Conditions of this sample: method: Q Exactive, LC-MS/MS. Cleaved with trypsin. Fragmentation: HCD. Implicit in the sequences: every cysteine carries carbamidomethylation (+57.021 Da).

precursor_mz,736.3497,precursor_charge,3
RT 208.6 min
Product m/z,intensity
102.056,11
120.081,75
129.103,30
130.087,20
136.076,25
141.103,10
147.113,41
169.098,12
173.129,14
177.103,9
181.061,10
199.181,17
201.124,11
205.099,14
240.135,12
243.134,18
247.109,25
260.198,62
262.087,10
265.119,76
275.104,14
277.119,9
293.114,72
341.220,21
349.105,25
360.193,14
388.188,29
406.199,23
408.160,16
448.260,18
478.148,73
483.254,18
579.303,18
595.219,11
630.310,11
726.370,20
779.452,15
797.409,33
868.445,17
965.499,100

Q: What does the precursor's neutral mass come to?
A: Evaluating 3 × (m/z − 1.00728) gives 2206.027 Da.

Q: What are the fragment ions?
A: 102.056 a1; 120.081 imm F; 129.103 y1-H2O; 130.087 y1-NH3; 136.076 imm Y; 141.103 int(PA-CO); 147.113 y1; 169.098 int(PA); 177.103 int(GF-CO); 205.099 int(GF); 240.135 int(PAA); 243.134 int(IE); 260.198 y2; 262.087 int(NM[+15.9949]); 265.119 a2; 275.104 b2-H2O; 277.119 int(FE); 293.114 b2; 388.188 b3-H2O; 406.199 b3; 448.260 y4; 483.254 y9++; 579.303 y5; 630.310 b5-H2O; 726.370 y6; 797.409 y7; 868.445 y8; 965.499 y9

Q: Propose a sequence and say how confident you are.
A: {"EYIIEGFENM[+15.9949]PAAFMGMLK": "99%"}